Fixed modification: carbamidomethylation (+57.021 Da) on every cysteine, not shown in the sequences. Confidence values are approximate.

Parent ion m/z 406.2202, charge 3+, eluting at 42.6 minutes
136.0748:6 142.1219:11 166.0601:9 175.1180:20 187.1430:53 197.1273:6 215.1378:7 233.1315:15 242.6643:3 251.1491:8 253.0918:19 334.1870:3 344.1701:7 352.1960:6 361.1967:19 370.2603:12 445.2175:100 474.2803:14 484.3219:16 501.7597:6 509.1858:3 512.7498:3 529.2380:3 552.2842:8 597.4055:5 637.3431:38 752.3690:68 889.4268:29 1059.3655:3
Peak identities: 175.12 [y1], 361.20 [y2], 474.28 [y3], 637.34 [y4], 752.37 [y5], 889.43 [y6], 445.22 [y6²⁺], 501.76 [y7²⁺], 552.28 [y8²⁺], 215.14 [b2], 344.17 [y2-NH3], 197.13 [b2-H2O], 187.14 [a2], 251.15 [internal-IH], 253.09 [internal-HD], 334.19 [internal-TIH-H2O], 352.20 [internal-TIH], 529.24 [internal-IHDY], 136.07 [imm Y]
Proposed sequence: LTIHDYLWR
How sure: near certain
Modified residues: none | Molecular formula: C58H85N15O14 | Calculated mass: 1215.6400 Da | Mass error: -1.0 ppm | Backbone bonds with an ion: 8 of 8 | Source protein: Delta(24)-sterol reductase (MSMEG_6283, A0R5R4) | Residues: 263-271 | Neutral mass: 1215.639 Da | Order not fixed by the main ion series: none

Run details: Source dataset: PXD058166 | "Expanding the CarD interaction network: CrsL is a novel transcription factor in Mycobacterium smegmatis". The sample was obtained from Mycolicibacterium smegmatis. Recorded for this sample: material: cells; genotype: ApeB-FLAG; treatment: anhydrotetracycline induction; dose: 10 ng/mL anhydrotetracycline; time: stationary phase (24 h); medium: Middlebrook 7H9 with 0.2% glycerol and 0.05% Tween 80; extract: anti-FLAG immunoprecipitation eluate. The digest was prepared with trypsin. The peptide ions were fragmented by HCD; the mass spectrometer was Orbitrap Fusion Lumos.